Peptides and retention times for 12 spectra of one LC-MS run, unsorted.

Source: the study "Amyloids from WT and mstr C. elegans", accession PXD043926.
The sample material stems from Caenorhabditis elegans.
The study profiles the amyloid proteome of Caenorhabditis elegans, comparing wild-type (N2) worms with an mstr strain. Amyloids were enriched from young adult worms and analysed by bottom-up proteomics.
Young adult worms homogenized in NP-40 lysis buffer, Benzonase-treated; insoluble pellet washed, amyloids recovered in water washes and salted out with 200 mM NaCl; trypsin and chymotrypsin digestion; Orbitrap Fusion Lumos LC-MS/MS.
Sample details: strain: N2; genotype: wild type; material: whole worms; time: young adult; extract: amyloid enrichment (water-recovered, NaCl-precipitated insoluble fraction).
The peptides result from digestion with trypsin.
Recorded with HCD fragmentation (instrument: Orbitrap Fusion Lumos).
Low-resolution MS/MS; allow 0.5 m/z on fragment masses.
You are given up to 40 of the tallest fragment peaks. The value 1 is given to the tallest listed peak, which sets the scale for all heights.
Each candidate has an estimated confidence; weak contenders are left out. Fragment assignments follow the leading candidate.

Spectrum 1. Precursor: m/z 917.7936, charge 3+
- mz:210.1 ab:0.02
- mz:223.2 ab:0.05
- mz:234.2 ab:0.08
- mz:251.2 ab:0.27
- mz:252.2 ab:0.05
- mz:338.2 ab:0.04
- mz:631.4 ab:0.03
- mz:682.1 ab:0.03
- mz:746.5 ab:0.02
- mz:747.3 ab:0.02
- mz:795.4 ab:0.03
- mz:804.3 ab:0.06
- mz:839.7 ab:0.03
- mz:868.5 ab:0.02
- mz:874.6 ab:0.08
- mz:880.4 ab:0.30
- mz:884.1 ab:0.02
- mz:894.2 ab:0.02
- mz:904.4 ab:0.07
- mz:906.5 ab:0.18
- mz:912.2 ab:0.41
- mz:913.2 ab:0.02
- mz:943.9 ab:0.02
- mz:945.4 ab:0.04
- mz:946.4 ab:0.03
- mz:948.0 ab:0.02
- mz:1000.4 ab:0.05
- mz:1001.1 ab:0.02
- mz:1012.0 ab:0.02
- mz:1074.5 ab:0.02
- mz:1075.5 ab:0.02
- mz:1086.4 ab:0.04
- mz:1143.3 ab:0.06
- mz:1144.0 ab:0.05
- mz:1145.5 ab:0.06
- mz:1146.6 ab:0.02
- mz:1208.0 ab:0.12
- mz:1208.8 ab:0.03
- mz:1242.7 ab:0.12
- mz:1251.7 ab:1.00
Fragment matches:
ion	m/z
y5	631.4
y8 +SQV	945.4
y9 +E	1074.5
y10 +A	1145.5
y15^2	894.2
y19^2	1086.4
y20^2 +N	1143.3
y21^2 +E	1208.0
y23^3 +HS	880.4
b2 +LH	251.2
b3 +S	338.2
b12^2	682.1
b13^2 +E	746.5
b15^2 +DA	839.7
a2	223.2
y23-NH3^3 or y23-H2O^3	874.6
precursor-H2O^3	912.2
y8 13C	946.4
y10 13C	1146.6
Proposed peptides:
1. LHSENGDLVRQLEDAESQVNQLTR, 0.99
Elution time: 34.6 minutes

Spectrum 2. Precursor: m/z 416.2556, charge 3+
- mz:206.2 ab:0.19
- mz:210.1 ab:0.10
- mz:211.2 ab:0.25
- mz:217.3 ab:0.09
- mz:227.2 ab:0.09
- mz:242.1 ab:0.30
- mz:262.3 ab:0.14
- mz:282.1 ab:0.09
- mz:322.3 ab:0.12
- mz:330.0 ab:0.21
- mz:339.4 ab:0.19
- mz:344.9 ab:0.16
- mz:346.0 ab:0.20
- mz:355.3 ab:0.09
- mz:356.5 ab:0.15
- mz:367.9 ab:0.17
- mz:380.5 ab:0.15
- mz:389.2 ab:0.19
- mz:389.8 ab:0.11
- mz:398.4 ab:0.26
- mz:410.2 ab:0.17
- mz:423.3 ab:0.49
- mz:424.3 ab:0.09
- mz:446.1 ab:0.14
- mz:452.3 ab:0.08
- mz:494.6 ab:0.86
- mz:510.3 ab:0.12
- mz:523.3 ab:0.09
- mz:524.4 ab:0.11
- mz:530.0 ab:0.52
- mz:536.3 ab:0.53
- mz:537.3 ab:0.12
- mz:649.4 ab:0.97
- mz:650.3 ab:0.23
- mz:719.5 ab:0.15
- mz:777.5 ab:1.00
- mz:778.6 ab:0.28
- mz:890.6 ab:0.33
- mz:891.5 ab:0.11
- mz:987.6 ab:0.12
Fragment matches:
ion	m/z
y2 +FR	322.3
y3 +T	423.3
y4 +L	536.3
y5 +L	649.4
y6 +K	777.5
y6^2	389.2
y7 +I	890.6
y7^2	446.1
y8 +P	987.6
y8^2	494.6
y8^3	330.0
y9^2 +A	530.0
b7^2	356.5
b3-H2O	242.1
y3 13C	424.3
y4 13C	537.3
y5 13C	650.3
y6 13C	778.6
y7 13C	891.5
Proposed peptides:
1. STAPIKLLTFR, 0.99
Elution time: 26.8 minutes

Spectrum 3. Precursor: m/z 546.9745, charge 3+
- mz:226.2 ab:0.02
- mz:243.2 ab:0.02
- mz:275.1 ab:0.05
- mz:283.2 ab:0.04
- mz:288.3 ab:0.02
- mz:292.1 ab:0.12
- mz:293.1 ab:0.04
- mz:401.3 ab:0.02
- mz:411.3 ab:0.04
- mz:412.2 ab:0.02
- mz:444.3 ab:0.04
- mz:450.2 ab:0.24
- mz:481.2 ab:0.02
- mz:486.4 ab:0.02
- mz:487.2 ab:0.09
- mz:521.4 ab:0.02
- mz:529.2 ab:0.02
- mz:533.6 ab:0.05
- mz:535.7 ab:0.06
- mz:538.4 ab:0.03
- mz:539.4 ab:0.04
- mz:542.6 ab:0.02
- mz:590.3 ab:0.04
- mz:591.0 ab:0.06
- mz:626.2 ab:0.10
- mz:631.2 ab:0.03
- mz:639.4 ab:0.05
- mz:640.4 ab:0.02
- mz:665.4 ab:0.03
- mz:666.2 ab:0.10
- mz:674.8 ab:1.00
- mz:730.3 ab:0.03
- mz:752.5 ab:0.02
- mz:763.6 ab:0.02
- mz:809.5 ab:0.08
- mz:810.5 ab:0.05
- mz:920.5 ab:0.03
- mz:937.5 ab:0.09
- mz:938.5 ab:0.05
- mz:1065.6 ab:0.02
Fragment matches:
ion	m/z
y3 +LIR	401.3
y4 +H	538.4
y5 +T	639.4
y6 +L	752.5
y7 +G	809.5
y8 +Q	937.5
y9 +K	1065.6
y9^2	533.6
y10^2 +N	590.3
y11^2 +A	626.2
y12^2 +P	674.8
y12^3	450.2
b2 +YQ	292.1
y8-NH3	920.5
y12-H2O^2	665.4
y12-NH3^2	666.2
b2-NH3	275.1
y5 13C	640.4
y7 13C	810.5
y8 13C	938.5
Proposed peptides:
1. YQPANKQGLTHLIR, 0.99
Elution time: 16.8 minutes

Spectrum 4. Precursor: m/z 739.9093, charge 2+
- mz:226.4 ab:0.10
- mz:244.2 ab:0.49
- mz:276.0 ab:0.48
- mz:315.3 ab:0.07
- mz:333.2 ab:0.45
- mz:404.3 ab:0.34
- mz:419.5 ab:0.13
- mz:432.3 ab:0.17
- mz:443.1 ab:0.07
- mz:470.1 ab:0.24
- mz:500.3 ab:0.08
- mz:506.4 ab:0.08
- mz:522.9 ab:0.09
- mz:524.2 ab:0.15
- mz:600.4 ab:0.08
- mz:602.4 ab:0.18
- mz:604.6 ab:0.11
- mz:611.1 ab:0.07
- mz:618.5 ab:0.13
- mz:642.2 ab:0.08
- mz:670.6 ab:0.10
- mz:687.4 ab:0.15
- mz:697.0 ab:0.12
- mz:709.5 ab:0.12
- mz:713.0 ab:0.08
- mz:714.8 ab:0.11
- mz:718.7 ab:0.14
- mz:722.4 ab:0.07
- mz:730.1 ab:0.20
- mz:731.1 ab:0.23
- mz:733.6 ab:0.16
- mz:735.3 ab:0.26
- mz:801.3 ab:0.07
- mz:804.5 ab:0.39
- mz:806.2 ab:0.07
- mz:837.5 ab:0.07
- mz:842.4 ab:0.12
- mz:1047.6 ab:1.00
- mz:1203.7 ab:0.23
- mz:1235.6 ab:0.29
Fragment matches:
ion	m/z
y2 +PK	244.2
y7	709.5
y8 +K	837.5
y8^2	419.5
y10 +PL	1047.6
y10^2	524.2
y12 +GV	1203.7
y12^2	602.4
b2 +FQ	276.0
b3 +G	333.2
b4 +V	432.3
b6 +PL	642.2
b12	1235.6
b12^2	618.5
a4	404.3
precursor-H2O^2	731.1
Proposed peptides:
1. FQGVPLKGEAHAPK, 0.99
Elution time: 16.2 minutes

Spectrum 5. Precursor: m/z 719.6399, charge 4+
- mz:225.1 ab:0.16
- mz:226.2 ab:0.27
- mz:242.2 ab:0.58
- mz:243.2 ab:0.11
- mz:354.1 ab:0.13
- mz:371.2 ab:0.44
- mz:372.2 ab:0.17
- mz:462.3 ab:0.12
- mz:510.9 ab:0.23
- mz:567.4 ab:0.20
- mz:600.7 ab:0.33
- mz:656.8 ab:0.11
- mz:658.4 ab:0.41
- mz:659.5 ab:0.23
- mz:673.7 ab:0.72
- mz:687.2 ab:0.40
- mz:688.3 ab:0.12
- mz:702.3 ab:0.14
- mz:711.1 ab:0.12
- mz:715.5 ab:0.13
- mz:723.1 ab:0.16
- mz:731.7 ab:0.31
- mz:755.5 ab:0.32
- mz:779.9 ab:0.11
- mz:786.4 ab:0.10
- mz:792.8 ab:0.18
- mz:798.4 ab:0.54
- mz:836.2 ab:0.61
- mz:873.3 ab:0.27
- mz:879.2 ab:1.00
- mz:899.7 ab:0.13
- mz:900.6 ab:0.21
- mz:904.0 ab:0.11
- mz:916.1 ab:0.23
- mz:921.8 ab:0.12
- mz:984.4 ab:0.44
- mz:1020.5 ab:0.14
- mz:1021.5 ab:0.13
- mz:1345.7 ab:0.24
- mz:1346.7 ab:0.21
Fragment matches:
ion	m/z
y6	658.4
y7 +Q	786.4
y8^2 +H	462.3
y9 +P	1020.5
y9^2	510.9
y10^2 +L	567.4
y12 +PD	1345.7
y12^2	673.7
y13^2 +V	723.1
y16^3 +PQE	600.7
y18^2 +PA	984.4
y18^3	656.8
y20^3 +PK	731.7
y21^3 +A	755.5
y22^3 +E	798.4
y23^3 +I	836.2
y24^3 +E	879.2
y25^3 +Q	921.8
b2 +IQ	242.2
b3 +E	371.2
b2-NH3	225.1
b3-NH3	354.1
precursor-H2O^4	715.5
y6 13C	659.5
y12 13C	1346.7
Proposed peptides:
1. IQEIEAPKPAPQEVPDLPHQPPAFVK, 0.99
Elution time: 27.7 minutes

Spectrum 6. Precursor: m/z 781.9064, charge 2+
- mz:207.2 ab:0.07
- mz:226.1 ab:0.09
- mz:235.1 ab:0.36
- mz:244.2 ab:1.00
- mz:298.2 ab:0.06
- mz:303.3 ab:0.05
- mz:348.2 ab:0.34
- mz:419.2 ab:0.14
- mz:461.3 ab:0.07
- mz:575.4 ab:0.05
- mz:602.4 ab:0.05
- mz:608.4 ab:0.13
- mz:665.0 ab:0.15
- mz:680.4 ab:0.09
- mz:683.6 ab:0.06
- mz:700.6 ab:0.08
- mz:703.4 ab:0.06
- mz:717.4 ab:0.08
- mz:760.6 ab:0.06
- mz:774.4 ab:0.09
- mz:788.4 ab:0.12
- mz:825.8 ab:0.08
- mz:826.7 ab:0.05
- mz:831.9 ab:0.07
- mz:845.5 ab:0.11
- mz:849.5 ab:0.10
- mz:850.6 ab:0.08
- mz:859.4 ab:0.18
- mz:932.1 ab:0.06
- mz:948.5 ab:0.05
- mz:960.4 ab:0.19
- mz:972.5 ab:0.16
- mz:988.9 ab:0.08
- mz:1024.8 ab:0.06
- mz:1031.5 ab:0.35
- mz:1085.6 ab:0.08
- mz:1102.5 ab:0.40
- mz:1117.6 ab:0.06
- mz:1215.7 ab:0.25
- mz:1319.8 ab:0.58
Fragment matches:
ion	m/z
y2 +PK	244.2
y6	703.4
y7 +A	774.4
y8 +A	845.5
y9 +D	960.4
y10 +A	1031.5
y11 +A	1102.5
y12 +L	1215.7
y12^2	608.4
y13^2 +I	665.0
b2 +YA	235.1
b3 +I	348.2
b4 +L	461.3
b11	1117.6
b13 +SD	1319.8
y2-H2O	226.1
y11-NH3	1085.6
a2	207.2
Proposed peptides:
1. YAILAADAAKESDPK, 0.99
Elution time: 20.3 minutes

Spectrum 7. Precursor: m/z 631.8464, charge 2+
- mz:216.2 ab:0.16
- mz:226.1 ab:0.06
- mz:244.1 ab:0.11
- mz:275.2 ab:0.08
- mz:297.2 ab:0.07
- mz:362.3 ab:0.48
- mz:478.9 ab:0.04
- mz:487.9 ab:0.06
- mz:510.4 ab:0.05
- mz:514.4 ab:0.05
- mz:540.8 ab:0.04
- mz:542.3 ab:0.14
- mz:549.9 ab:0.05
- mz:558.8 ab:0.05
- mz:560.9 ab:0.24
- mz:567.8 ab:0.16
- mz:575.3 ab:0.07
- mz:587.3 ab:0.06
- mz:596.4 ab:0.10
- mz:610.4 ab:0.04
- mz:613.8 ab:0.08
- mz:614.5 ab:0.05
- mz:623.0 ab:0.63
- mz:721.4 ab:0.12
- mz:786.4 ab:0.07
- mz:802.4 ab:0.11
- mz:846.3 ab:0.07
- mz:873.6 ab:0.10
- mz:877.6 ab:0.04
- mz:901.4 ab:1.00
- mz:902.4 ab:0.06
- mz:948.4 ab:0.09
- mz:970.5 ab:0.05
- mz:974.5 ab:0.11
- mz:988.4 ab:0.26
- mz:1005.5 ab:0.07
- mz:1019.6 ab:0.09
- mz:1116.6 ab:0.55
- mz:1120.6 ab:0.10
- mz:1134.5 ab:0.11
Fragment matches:
ion	m/z
y2 +KK	275.2
y3 +S	362.3
y6 +PFD	721.4
y7 +R	877.6
y8 +A	948.4
y9 +A	1019.6
y9^2	510.4
y10 +T	1120.6
y10^2	560.9
y11^2 +A	596.4
b3 +AAT	244.1
b6 +AAR	542.3
b8 +PF	786.4
b9 +D	901.4
b10 +S	988.4
b11 +K	1116.6
b11^2	558.8
y11-H2O^2	587.3
b3-H2O	226.1
b4-H2O	297.2
b10-H2O	970.5
a3	216.2
a6	514.4
precursor-H2O^2	623.0
b9 13C	902.4
Proposed peptides:
1. AATAARPFDSKK, 0.99
Elution time: 11.3 minutes

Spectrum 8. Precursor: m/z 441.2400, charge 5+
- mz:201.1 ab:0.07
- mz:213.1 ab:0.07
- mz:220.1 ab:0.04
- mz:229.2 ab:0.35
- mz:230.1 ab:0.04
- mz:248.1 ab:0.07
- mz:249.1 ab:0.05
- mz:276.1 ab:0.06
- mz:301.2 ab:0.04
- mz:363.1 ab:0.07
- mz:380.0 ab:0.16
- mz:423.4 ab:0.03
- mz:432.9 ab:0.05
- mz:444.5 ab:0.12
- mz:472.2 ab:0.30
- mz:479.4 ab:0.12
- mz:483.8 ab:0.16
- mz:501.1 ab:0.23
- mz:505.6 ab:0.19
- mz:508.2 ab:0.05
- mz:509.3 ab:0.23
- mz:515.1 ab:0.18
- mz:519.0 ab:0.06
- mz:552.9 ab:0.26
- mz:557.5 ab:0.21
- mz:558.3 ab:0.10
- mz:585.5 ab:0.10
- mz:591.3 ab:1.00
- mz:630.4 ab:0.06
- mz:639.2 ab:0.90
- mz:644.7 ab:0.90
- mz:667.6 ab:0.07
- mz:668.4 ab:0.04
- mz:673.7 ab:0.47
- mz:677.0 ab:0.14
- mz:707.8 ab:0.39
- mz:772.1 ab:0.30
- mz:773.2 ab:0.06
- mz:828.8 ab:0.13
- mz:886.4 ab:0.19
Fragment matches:
ion	m/z
y5	630.4
y6^2 +K	380.0
y7^2 +E	444.5
y8^2 +L	501.1
y9^2 +L	557.5
y11^2 +HY	707.8
y11^3	472.2
y12^2 +E	772.1
y12^3	515.1
y13^2 +I	828.8
y13^3	552.9
y14^2 +D	886.4
y14^3	591.3
y15^3 +C(cam)	644.7
y16^3 +S	673.7
b17^3	677.0
y10^2 or b16^3	639.2
Proposed peptides:
1. LASC(cam)DIEHYLLEKSRVIR, 0.99
Elution time: 27.7 minutes

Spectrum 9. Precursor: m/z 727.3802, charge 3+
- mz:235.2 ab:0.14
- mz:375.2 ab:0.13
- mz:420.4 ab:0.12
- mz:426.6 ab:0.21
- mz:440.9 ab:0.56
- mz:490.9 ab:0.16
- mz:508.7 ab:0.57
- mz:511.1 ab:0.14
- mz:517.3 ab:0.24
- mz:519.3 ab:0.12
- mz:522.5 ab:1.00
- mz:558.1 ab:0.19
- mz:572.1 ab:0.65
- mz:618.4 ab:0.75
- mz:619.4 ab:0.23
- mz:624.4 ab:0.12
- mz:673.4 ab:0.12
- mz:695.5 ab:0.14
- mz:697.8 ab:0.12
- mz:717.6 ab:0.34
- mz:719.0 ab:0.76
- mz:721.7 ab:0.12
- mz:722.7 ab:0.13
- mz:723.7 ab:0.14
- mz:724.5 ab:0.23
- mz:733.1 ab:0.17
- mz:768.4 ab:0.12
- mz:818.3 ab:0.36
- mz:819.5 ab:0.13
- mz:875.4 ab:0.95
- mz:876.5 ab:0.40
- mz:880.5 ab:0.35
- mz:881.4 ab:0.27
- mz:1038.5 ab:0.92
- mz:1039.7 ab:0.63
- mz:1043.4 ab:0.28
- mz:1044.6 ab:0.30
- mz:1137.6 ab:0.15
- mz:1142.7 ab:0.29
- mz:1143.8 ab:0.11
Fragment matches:
ion	m/z
y3 +TVR	375.2
y5 +AA	517.3
y6 +T	618.4
y7 +V	717.6
y8 +T	818.3
y9 +G	875.4
y10 +Y	1038.5
y11 +V	1137.6
b5	624.4
b6 +A	695.5
b9 +GGA	880.5
b9^2	440.9
b10 +Y	1043.4
b10^2	522.5
b11 +V	1142.7
b11^2	572.1
precursor-H2O^3	721.7
y6 13C	619.4
y8 13C	819.5
y9 13C	876.5
y10 13C	1039.7
b11 13C	1143.8
Proposed peptides:
1. C(cam)HKVVAGGAYVYGTVTAATVR, 0.99
Elution time: 21.5 minutes

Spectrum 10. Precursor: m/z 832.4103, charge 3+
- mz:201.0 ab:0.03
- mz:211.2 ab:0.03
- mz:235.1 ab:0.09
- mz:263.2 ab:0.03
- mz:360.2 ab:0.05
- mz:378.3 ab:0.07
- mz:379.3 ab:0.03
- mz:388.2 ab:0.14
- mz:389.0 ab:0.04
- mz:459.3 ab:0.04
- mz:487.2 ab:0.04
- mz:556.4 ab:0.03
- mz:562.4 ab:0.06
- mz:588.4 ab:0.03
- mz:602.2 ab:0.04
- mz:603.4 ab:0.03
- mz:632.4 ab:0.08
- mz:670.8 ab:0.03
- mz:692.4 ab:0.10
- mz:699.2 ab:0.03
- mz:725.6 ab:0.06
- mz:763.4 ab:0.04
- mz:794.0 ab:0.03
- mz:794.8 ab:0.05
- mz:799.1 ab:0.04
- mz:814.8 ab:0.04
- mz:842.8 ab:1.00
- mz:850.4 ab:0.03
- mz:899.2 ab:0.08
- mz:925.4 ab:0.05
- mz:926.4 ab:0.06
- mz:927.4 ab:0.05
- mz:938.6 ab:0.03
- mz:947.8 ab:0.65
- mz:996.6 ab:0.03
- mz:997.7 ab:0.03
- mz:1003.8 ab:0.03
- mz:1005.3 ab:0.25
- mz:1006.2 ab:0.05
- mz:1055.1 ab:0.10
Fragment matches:
ion	m/z
y5	692.4
y6 +A	763.4
y7 +Y	926.4
y13^2	794.0
y14^2 +P	842.8
y16^2 +PI	947.8
y16^3	632.4
y17^2 +D	1005.3
b3 +(pyro)-QLY	388.2
b4 +V	487.2
b5 +D	602.2
b6 +P	699.2
b4-H2O^2	235.1
a3	360.2
a4	459.3
b3 13C	389.0
Proposed peptides:
1. (pyro)-QLYVDPIPHSLGHEYAPFWSR, 0.99
Elution time: 45.2 minutes

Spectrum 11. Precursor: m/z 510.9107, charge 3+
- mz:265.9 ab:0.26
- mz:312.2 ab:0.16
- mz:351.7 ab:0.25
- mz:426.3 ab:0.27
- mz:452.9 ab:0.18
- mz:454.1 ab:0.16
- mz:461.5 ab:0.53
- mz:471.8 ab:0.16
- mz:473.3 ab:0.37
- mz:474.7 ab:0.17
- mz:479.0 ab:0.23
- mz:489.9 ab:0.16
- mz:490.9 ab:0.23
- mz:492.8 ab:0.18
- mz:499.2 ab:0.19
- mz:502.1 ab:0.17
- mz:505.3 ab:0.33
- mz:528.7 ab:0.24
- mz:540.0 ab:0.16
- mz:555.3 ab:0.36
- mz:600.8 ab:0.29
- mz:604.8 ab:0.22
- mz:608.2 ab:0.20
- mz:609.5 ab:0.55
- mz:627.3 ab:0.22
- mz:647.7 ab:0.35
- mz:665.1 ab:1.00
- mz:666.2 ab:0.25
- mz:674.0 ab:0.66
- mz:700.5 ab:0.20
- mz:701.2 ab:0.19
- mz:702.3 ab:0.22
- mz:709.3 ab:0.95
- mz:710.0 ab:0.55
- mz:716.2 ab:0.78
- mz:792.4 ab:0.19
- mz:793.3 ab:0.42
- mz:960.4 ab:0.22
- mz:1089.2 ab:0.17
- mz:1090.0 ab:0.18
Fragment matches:
ion	m/z
y2 +HR	312.2
y3 +N	426.3
y4 +E	555.3
y5 +F	702.3
y5^2	351.7
y7 +EE	960.4
y9^2 +KE	609.5
y10^2 +E	674.0
y11^2 +A	709.3
y11^3	473.3
b6	700.5
y7-H2O^2	471.8
precursor-H2O^3	505.3
Proposed peptides:
1. IAEKEEEFENHR, 0.99
Elution time: 12.8 minutes

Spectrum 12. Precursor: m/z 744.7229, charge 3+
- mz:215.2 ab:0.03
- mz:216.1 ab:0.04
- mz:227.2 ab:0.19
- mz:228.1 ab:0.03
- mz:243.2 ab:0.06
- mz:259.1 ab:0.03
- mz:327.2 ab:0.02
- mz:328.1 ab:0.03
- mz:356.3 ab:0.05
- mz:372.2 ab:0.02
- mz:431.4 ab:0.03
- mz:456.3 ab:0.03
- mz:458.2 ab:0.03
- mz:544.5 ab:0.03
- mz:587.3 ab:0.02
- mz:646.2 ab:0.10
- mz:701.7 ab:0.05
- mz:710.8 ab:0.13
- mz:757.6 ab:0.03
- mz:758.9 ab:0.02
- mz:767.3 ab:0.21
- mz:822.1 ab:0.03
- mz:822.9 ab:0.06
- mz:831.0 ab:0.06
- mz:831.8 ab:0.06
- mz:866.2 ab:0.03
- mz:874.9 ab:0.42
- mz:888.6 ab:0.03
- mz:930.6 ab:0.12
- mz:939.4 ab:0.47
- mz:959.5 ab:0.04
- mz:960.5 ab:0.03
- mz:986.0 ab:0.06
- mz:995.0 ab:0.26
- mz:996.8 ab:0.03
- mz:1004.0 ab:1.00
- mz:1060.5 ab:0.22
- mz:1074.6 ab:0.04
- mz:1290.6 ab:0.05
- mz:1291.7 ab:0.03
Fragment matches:
ion	m/z
y3 +RKK	431.4
y3^2	216.1
y4 +L	544.5
y6 +NV	757.6
y7 +M	888.6
y8 +A	959.5
y9 +D	1074.6
y11 +SE	1290.6
y11^2	646.2
y12^2 +E	710.8
y13^2 +L	767.3
y14^2 +Q	831.0
y15^2 +S	874.9
y16^2 +E	939.4
y18^2 +LE	1060.5
b2 +LL	227.2
b3 +E	356.3
y14-H2O^2	822.1
a3	328.1
y8 13C	960.5
y11 13C	1291.7
Proposed peptides:
1. LLEESQLESEDAMNVLRKK, 0.99
Elution time: 25.7 minutes